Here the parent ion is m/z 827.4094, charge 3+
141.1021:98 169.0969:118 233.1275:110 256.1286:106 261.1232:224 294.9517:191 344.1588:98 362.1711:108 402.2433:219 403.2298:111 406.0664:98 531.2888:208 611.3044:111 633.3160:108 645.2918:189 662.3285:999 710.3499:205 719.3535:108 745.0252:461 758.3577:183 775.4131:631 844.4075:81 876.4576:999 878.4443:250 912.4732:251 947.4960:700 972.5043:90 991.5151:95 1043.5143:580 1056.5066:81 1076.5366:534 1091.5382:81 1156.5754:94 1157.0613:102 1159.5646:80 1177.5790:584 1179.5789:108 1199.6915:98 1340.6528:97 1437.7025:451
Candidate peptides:
1) APSLTDKAQMPYTEATIMEVQR 99%
PTMs: none | Precursor mass error: -0.9 ppm | Share of listed intensity explained: 79% | From protein: Cytochrome P450 2U1 (CYP2U1, Q7Z449) | Position in protein: 391-412 | Species: Homo sapiens | Observed mass: 2479.206 Da
Fragment ions: 141.1021 = a2+ | 169.0969 = b2+ | 233.1275 = PY-CO internal | 256.1286 = b3+ | 261.1232 = PY internal | 344.1588 = PYT-H2O internal | 362.1711 = PYT internal | 402.2433 = y3+ | 531.2888 = y4+ | 662.3285 = y5+ | 710.3499 = y12-H2O++ | 719.3535 = y12++ | 758.3577 = b14-H2O++ | 775.4131 = y6+ | 844.4075 = b16-H2O++ | 876.4576 = y7+ | 912.4732 = b9+ | 947.4960 = y8+ | 1043.5143 = b10+ | 1056.5066 = y18++ | 1076.5366 = y9+ | 1156.5754 = y20++ | 1159.5646 = y10-H2O+ | 1177.5790 = y10+ | 1340.6528 = y11+ | 1437.7025 = y12+

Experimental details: Material from Homo sapiens was analysed. The enzyme used for digestion was trypsin. Fragmentation: HCD.